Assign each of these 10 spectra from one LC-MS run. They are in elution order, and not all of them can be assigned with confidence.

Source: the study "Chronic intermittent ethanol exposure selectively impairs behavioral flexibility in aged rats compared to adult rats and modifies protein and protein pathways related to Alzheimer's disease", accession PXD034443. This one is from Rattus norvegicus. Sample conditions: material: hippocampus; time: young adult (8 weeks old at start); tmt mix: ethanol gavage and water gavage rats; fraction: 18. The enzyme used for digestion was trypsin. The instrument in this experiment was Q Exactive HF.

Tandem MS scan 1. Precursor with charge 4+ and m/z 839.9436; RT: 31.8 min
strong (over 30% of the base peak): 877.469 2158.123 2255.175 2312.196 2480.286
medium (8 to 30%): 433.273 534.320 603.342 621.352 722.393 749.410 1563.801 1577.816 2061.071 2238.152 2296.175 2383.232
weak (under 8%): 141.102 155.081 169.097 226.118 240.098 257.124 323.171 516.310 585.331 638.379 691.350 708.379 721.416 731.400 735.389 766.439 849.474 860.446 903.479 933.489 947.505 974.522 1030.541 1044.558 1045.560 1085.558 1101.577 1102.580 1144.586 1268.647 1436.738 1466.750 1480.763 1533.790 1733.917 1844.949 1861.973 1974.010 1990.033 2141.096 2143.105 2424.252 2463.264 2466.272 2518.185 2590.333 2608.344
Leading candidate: (+304.21)-QTSQQPAGPPAQQR(+14.02)PPPQGGPPQPGPGPQR
Confidence: 85%
Peak identities: 141.102 internal-PA-CO | 155.081 internal-GP | 169.097 internal-PA | 226.118 internal-QP | 257.124 internal-QQ | 323.171 internal-PPQ | 433.273 b1 | 516.310 b2-H2O | 534.320 b2 | 603.342 b3-H2O | 621.352 b3 | 691.350 y7-NH3 | 708.379 y7 | 721.416 a4 | 731.400 b4-H2O | 749.410 b4 | 849.474 a5 | 860.446 b5-NH3 | 877.469 b5 | 933.489 y9 | 974.522 b6 | 1030.541 y10 | 1045.560 b7 | 1085.558 b8-NH3 | 1102.580 b8 | 1144.586 y12 | 1466.750 y15 | 1563.801 y16 | 1733.917 y17 | 1844.949 y18-NH3 | 1861.973 y18 | 1990.033 y19 | 2061.071 y20 | 2141.096 y21-NH3 | 2158.123 y21 | 2238.152 y22-NH3 | 2255.175 y22 | 2312.196 y23 | 2383.232 y24 | 2424.252 b21 | 2463.264 y25-NH3 | 2480.286 y25 | 2608.344 y26

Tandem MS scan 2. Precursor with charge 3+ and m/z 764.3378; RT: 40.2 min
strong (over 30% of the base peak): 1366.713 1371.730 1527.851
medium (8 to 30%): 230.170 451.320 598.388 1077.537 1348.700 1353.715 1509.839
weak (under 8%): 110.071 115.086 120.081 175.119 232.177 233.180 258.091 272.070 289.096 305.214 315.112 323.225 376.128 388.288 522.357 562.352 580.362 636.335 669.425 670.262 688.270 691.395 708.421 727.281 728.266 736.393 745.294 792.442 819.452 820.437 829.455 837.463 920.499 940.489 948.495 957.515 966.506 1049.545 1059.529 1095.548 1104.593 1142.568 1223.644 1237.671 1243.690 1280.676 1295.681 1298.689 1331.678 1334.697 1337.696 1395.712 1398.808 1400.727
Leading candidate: QC(+57.02)SPSQGPC(+57.02)C(+57.02)TAQC(+57.02)AFK(+304.21)
Confidence: 90%
Peak identities: 120.081 imm. F | 272.070 b2-NH3 | 289.096 b2 | 305.214 whole tag | 376.128 b3 | 451.320 y1 | 598.388 y2 | 669.425 y3 | 670.262 b6-H2O | 688.270 b6 | 727.281 b7-H2O | 728.266 b7-NH3 | 745.294 b7 | 829.455 y4 | 940.489 y5-NH3 | 957.515 y5

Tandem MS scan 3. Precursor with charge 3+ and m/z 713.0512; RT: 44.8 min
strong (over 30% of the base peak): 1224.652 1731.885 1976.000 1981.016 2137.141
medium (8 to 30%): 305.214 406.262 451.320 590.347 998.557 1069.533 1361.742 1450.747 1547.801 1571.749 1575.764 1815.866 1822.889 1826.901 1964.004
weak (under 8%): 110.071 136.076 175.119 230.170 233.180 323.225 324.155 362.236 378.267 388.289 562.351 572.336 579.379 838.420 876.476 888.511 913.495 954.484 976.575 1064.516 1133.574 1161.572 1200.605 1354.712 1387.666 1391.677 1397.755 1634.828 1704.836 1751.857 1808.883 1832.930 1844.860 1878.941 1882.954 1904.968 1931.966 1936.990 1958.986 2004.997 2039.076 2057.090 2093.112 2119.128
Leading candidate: (+304.21)-TPSPPEPEPAGTAQK(+304.21) + a sodium ion in place of a proton (+21.982 Da) (site open)
Confidence: 90%
Peak identities: 305.214 whole tag | 324.155 internal-PPE | 378.267 a1 | 406.262 b1 | 451.320 y1 | 562.351 a3 | 572.336 b3-H2O | 579.379 y2 | 590.347 b3 | 913.495 b6 | 976.575 y7 | 1133.574 a8 | 1161.572 b8 | 1224.652 y9 | 1450.747 y11 | 1547.801 y12 | 1634.828 y13 | 1731.885 y14 | 2137.141 precursor

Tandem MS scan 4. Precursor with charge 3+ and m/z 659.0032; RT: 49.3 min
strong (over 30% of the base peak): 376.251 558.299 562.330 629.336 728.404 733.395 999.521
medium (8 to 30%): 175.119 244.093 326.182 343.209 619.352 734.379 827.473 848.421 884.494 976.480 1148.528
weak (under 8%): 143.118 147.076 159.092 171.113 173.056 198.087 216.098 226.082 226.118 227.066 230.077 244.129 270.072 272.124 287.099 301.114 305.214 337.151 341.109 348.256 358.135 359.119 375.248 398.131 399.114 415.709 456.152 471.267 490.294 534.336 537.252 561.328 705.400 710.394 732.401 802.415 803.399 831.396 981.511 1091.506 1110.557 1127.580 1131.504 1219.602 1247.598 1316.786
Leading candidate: (+304.21)-AWGN(+0.98)NQDGVVASQPAR
Confidence: 50%
Other possibilities: (+304.21)-AWGNN(+0.98)QDGVVASQPAR, probability 50%
Peak identities under the best match: 143.118 internal-VA-CO | 159.092 imm. W | 171.113 internal-VA | 173.056 internal-GN(+0.98) | 175.119 y1 | 198.087 internal-SQ-H2O | 216.098 internal-SQ | 226.118 internal-QP | 230.077 internal-N(+0.98)N | 244.093 internal-QD | 272.124 internal-DGV | 287.099 internal-GN(+0.98)N | 301.114 internal-QDG | 305.214 whole tag | 326.182 y3-NH3 | 343.209 y3 | 348.256 a1 | 358.135 internal-N(+0.98)NQ | 376.251 b1 | 471.267 y4 | 534.336 a2 | 558.299 y5 | 562.330 b2 | 619.352 b3 | 629.336 y6 | 710.394 y7-H2O | 728.404 y7 | 734.379 b4 | 827.473 y8 | 831.396 b5-NH3 | 848.421 b5 | 884.494 y9 | 976.480 b6 | 981.511 y10-H2O | 999.521 y10 | 1091.506 b7 | 1110.557 y11-NH3 | 1127.580 y11 | 1131.504 b8-NH3 | 1148.528 b8 | 1219.602 a9 | 1247.598 b9

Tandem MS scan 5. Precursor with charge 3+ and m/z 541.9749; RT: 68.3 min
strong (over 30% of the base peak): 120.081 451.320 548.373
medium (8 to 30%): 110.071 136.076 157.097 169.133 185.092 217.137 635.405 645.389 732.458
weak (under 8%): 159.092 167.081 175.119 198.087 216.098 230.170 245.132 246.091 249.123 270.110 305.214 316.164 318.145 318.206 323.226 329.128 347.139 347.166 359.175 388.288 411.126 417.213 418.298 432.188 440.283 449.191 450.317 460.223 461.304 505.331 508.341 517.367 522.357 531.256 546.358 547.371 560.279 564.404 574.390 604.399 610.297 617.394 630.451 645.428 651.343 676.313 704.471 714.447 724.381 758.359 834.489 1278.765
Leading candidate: IMNTFSVVPSPK(+304.21)
Confidence: 99%
Peak identities: 120.081 imm. F | 157.097 internal-PS-CO | 167.081 internal-PS-H2O | 185.092 internal-PS | 198.087 internal-NT-H2O | 216.098 internal-NT | 217.137 a2 | 245.132 b2 | 246.091 internal-MN | 249.123 internal-TF | 305.214 whole tag | 318.206 y3++ | 329.128 internal-MNT-H2O | 347.139 internal-MNT | 359.175 b3 | 451.320 y1 | 460.223 b4 | 548.373 y2 | 617.394 y3-H2O | 635.405 y3 | 676.313 b6-H2O | 714.447 y4-H2O | 732.458 y4

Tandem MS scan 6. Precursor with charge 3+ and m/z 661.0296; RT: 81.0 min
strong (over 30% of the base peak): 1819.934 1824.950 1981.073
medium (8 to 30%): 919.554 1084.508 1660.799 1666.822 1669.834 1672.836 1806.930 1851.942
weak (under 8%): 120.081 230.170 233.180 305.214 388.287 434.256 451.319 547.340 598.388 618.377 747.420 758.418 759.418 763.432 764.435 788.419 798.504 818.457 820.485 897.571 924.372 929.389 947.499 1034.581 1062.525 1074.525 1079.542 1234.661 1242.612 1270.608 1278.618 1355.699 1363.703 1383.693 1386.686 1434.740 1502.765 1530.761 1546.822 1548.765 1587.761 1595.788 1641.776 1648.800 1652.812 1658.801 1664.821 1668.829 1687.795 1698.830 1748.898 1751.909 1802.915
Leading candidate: (+304.21)-ELAEAEDVSIFK(+304.21), carrying a sodium ion in place of a proton (+21.982 Da) at an undetermined site
Confidence: 40%
Peak identities: 120.081 imm. F | 305.214 whole tag | 434.256 b1 | 451.319 y1 | 547.340 b2 | 598.388 y2 | 618.377 b3 | 747.420 b4 | 798.504 y4 | 818.457 b5 | 897.571 y5 | 947.499 b6 | 1034.581 y6 | 1084.508 b7 | 1234.661 y8 | 1242.612 a9 | 1270.608 b9 | 1355.699 a10 | 1363.703 y9 | 1383.693 b10 | 1434.740 y10 | 1502.765 a11 | 1530.761 b11 | 1981.073 precursor

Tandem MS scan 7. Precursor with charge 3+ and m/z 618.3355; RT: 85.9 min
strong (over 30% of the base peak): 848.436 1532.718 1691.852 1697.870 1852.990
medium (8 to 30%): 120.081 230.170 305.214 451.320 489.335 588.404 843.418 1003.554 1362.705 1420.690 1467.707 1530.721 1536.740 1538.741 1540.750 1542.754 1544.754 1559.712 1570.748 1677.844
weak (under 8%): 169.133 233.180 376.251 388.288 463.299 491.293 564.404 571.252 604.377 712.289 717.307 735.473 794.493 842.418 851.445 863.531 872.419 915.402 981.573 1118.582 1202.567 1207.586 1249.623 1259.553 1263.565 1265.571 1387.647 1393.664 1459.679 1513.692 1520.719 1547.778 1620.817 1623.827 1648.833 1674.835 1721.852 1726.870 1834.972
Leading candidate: (+304.21)-WLMDGTVLC(+57.02)K(+304.21) and a sodium ion in place of a proton (+21.982 Da), position not fixed by the fragments
Confidence: 40%
Peak identities: 305.214 whole tag | 451.320 y1 | 463.299 a1 | 491.293 b1 | 604.377 b2 | 872.419 b4 | 981.573 y6 | 1118.582 y7 | 1249.623 y8 | 1362.705 y9 | 1852.990 precursor

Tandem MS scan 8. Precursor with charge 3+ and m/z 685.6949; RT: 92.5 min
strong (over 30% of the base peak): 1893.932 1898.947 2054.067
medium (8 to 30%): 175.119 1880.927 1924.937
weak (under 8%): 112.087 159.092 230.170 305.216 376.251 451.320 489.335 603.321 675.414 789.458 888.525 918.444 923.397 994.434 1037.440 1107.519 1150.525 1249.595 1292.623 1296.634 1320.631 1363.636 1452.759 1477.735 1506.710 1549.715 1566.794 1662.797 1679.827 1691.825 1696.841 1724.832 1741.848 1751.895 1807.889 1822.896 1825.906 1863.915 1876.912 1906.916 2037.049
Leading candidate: (+304.21)-AIWNVINWENVSQR with a sodium ion in place of a proton (+21.982 Da) (unlocalised)
Confidence: 90%
Peak identities: 112.087 imm. R-NH3 | 159.092 imm. W | 175.119 y1 | 305.216 whole tag | 376.251 b1 | 489.335 b2 | 603.321 y5 | 675.414 b3 | 789.458 b4 | 888.525 b5 | 923.397 y7-NH3 | 1037.440 y8-NH3 | 1150.525 y9-NH3 | 1249.595 y10-NH3 | 1363.636 y11-NH3 | 1452.759 b9 | 1549.715 y12-NH3 | 1566.794 b10 | 1662.797 y13-NH3 | 1679.827 y13 | 1863.915 b13-NH3

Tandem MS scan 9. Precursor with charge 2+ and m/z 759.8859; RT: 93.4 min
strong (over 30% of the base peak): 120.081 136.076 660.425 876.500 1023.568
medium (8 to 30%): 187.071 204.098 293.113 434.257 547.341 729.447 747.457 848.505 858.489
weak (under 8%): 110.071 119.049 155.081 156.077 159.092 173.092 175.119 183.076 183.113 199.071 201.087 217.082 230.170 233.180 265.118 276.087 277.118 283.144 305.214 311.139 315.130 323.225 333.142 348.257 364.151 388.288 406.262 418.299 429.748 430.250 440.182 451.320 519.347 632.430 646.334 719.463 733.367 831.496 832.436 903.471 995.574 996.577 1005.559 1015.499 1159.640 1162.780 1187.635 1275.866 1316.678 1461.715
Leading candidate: (+304.21)-ELLSEFYEAN
Confidence: 99%
Termini: one end was not made by the enzyme
Peak identities: 120.081 imm. F | 136.076 imm. Y | 173.092 internal-EA-CO | 183.076 internal-EA-H2O | 187.071 y2-NH3 | 199.071 internal-SE-H2O | 201.087 internal-EA | 204.098 y2 | 217.082 internal-SE | 265.118 internal-YE-CO | 277.118 internal-EF | 283.144 internal-FY-CO | 293.113 internal-YE | 305.214 whole tag | 311.139 internal-FY | 315.130 y3-H2O | 333.142 y3 | 364.151 internal-SEF | 406.262 a1 | 434.257 b1 | 440.182 internal-EFY | 519.347 a2 | 547.341 b2 | 632.430 a3 | 660.425 b3 | 719.463 a4 | 729.447 b4-H2O | 747.457 b4 | 848.505 a5 | 858.489 b5-H2O | 876.500 b5 | 995.574 a6 | 1005.559 b6-H2O | 1023.568 b6

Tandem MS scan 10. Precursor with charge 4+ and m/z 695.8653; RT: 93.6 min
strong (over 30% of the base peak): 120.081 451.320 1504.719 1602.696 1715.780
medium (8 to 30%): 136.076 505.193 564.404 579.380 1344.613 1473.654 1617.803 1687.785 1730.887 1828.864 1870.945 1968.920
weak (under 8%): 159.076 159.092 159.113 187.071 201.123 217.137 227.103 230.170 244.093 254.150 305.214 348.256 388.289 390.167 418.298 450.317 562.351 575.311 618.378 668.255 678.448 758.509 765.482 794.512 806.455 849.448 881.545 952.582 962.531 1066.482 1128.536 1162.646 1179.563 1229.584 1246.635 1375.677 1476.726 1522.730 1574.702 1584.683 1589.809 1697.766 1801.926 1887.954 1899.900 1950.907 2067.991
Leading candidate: (+304.21)-SNS(+79.97)GRELTDEEILASVMIK(+304.21)
Confidence: 75%
Other possibilities: (+304.21)-S(+79.97)NSGRELTDEEILASVMIK(+304.21), probability 15%
Peak identities under the best match: 159.076 internal-AS | 305.214 whole tag | 451.320 y1 | 564.404 y2 | 575.311 b3-H3PO4 | 794.512 y4 | 881.545 y5 | 952.582 y6 | 1128.536 b7 | 1229.584 b8 | 1246.635 b9-H3PO4 | 1344.613 b9 | 1375.677 b10-H3PO4 | 1473.654 b10 | 1504.719 b11-H3PO4 | 1574.702 a11 | 1584.683 b11-H2O | 1602.696 b11 | 1617.803 b12-H3PO4 | 1687.785 a12 | 1697.766 b12-H2O | 1715.780 b12 | 1730.887 b13-H3PO4 | 1801.926 b14-H3PO4 | 1828.864 b13 | 1899.900 b14 | 1968.920 b15-H2O | 2067.991 b16-H2O